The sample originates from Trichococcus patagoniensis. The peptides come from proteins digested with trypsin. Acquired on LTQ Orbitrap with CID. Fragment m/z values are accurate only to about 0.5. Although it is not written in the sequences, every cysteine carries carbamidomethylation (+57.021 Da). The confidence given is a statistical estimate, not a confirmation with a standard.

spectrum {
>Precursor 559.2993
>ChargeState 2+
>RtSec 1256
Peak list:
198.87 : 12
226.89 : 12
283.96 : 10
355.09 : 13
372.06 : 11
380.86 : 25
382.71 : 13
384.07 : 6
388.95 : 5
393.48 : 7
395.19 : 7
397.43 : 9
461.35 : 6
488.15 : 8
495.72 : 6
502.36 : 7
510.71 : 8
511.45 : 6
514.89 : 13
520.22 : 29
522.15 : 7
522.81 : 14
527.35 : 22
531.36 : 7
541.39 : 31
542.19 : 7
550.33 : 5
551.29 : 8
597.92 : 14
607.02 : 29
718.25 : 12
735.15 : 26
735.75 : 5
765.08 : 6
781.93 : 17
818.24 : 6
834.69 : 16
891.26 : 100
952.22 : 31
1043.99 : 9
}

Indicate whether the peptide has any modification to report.
Yes, record oxidation on M10.

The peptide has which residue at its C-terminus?
M = methionine.

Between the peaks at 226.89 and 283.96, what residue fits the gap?
Taking the difference yields 57.07, in agreement with glycine (G), residue mass 57.02.

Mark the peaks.
- a(2), 198.87
- b(2), 226.89
- b(3), 283.96
- a(4), 355.09
- y(4), 520.22
- precursor-H2O²⁺, 550.33
- b(6), 597.92
- y(5), 607.02
- y(6), 735.15
- y(8), 891.26
- b(9), 952.22

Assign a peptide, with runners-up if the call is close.
LLGVQSPEKM(ox) - very strong, 99%

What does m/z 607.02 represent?
The ion at m/z 607.02 is y(5), corresponding to the last 5 residues (SPEKM), charge 1+.

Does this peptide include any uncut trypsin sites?
Uncut after K9; total 1.

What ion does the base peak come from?
Assignment for m/z 891.26: y(8), i.e. the last 8 residues (GVQSPEKM), charge 1+.